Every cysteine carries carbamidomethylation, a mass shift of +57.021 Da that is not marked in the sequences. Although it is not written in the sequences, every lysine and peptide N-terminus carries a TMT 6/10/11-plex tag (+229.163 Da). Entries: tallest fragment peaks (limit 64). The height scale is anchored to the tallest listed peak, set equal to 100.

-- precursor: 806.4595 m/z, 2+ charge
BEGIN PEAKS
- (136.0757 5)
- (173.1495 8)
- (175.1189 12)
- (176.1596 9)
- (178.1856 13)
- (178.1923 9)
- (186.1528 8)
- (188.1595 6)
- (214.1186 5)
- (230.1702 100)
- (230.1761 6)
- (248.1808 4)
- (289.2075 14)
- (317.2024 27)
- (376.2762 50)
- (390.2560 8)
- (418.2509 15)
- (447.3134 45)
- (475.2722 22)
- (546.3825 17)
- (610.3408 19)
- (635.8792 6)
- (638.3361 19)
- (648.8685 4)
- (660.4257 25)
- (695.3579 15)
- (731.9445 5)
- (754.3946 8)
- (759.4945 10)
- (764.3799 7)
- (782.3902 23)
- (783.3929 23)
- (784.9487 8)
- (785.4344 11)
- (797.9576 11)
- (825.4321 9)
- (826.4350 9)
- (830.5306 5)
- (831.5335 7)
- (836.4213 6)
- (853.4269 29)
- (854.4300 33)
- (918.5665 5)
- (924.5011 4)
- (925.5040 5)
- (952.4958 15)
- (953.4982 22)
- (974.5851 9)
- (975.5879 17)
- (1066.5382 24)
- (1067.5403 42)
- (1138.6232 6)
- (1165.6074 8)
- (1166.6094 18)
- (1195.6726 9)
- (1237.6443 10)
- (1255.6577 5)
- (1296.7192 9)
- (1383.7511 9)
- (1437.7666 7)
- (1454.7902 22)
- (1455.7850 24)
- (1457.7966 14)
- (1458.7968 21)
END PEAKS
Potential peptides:
#1 STGYGSAVNVAK (prob. 99%)
PTMs: only the fixed ones
Elemental formula: C65[13C]8H120N16[15N]2O22
Calculated mass: 1610.9034 Da
Mass error: +0.7 ppm
Intensity explained: 59%
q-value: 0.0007
Termini: one end was not made by the enzyme
Order not fixed by the main ion series: none
Fragment assignments: y_1 +K (376.2762), y_2 +A (447.3134), y_3 +V (546.3825), y_4 +N (660.4257), y_5 +V (759.4945), y_6 +A (830.5306), y_8 +GS (974.5851), b_1 +S (317.2024), b_2 +T (418.2509), b_3 +G (475.2722), b_4 +Y (638.3361), b_5 +G (695.3579), b_6 +S (782.3902), b_7 +A (853.4269), b_8 +V (952.4958), b_9 +N (1066.5382), b_10 +V (1165.6074), b_6-H2O (764.3799), a_1 (289.2075), a_2 (390.2560), a_4 (610.3408), a_6 (754.3946), a_7 (825.4321), a_8 (924.5011), int. VN (214.1186), imm. Y (136.0757), cleaved tag (230.1702), b_6 isotope (783.3929), a_7 isotope (826.4350), a_8 isotope (925.5040)

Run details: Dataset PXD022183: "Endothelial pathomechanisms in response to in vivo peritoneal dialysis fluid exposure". Sample: Homo sapiens. Digestion was done with trypsin. Setup: Q Exactive, HCD.